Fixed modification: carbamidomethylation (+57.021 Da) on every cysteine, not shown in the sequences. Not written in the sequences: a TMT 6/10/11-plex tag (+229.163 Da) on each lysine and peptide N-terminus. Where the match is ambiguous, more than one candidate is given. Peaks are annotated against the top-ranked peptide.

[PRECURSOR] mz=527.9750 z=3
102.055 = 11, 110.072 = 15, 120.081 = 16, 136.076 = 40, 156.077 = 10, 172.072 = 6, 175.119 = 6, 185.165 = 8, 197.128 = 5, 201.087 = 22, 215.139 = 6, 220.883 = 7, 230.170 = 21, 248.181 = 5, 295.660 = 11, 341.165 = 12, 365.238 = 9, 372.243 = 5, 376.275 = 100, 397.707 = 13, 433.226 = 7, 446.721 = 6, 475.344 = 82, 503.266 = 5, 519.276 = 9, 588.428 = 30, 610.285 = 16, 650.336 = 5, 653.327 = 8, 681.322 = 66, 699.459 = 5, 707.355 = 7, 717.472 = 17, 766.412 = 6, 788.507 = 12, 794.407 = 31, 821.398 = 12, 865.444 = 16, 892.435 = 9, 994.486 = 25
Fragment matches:
376.275  y1
475.344  y2
588.428  y3
717.472  y4
788.507  y5
610.285  b3
681.322  b4
794.407  b5
865.444  b6
994.486  b7
699.459  y4-H2O
365.238  a1
653.327  a4
766.412  a5
201.087  int AE
102.055  Imm-E
136.076  Imm-Y
230.170  tag ion
Hits:
1. YGCALAELVK (99%)
PTMs: only the fixed ones
Chemical formula: C66[13C]8H122N14[15N]2O19S
Monoisotopic mass: 1580.9002 Da
Mass error: +1.9 ppm
Backbone bonds with an ion: 7 of 9
Order not shown by the fragments: Y1-C3

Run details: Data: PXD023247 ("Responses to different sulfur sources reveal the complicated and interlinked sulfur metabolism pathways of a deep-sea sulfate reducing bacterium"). Sample: Oceanidesulfovibrio marinus. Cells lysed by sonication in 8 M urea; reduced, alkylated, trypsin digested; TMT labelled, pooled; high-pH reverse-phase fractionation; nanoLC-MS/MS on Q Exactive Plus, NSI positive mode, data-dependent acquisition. Sample conditions: run type: fraction series; strain: CS1; material: cells. The peptides result from digestion with trypsin. Acquired on Q Exactive Plus with HCD.